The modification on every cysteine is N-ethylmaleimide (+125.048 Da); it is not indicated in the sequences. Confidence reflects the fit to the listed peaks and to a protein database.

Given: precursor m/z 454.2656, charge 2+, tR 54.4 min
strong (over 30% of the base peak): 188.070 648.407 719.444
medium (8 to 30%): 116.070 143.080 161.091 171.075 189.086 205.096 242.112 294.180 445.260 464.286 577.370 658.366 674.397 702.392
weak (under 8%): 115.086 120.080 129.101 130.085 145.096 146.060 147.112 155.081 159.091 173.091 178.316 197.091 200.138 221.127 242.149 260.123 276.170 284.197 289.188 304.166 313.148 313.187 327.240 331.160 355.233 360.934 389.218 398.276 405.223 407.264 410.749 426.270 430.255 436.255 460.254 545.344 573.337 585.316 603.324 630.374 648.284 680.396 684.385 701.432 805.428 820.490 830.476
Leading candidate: STAAIGLFK
Assignment confidence: firm
Calculated monoisotopic mass: 906.5175 Da | Error: -0.9 ppm | Intensity explained: 71% | Bond coverage: 8 of 8 | Measured neutral mass: 906.517 Da | Order taken from the database: none
Labelled peaks: 147.11 (y1); 294.18 (y2); 407.26 (y3); 464.29 (y4); 577.37 (y5); 289.19 (y5++); 648.41 (y6); 719.44 (y7); 820.49 (y8); 410.75 (y8++); 189.09 (b2); 260.12 (b3); 331.16 (b4); 129.10 (y1-H2O); 130.09 (y1-NH3); 276.17 (y2-H2O); 171.08 (b2-H2O); 242.11 (b3-H2O); 313.15 (b4-H2O); 161.09 (a2); 445.26 (precursor-H2O++); 115.09 (int(AA-CO)); 143.08 (int(AA)); 145.10 (int(TA-CO)); 155.08 (int(TA-H2O)); 173.09 (int(TA)); 242.15 (int(AIG)); 284.20 (int(IGL)); 313.19 (int(AAIG)); 355.23 (int(AIGL)); 120.08 (Imm-F)

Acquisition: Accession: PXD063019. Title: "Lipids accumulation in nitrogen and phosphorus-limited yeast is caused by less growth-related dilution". Species in the dataset: Yarrowia lipolytica and Rhodotorula toruloides. Recorded for this sample: strain: IFO0880; material: cells; method: label-free data-dependent acquisition, Orbitrap Fusion Lumos. For digestion, trypsin was used. The fragmentation method was HCD.